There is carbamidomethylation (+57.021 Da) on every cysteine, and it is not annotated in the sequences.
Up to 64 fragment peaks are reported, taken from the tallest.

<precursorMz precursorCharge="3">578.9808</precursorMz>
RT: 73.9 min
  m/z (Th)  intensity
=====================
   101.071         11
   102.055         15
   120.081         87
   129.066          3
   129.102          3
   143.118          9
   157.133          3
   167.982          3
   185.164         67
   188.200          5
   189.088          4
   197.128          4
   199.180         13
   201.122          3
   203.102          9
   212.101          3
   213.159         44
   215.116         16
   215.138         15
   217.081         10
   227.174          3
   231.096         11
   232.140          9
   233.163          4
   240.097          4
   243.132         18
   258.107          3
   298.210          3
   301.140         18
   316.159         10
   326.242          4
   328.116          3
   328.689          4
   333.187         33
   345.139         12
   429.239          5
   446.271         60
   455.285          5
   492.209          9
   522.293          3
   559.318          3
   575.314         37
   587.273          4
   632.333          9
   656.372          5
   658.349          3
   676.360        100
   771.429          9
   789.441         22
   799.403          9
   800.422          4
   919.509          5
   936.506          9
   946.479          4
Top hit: none found
Observed mass: 1733.921 Da

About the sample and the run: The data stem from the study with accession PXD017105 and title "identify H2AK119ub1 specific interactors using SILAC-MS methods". The material is from Homo sapiens. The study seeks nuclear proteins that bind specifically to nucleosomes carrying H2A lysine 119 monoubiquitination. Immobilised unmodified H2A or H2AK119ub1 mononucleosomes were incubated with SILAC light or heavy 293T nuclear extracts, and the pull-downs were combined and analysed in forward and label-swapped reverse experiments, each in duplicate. Experimental condition: strain: HEK293T; material: nuclear extract pull-down; extract: mononucleosome pull-down, in-gel digest; bait: H2AK119ub1 mononucleosome and unmodified H2A mononucleosome mixed. Digested with trypsin. Instrument and fragmentation method: Q Exactive, HCD.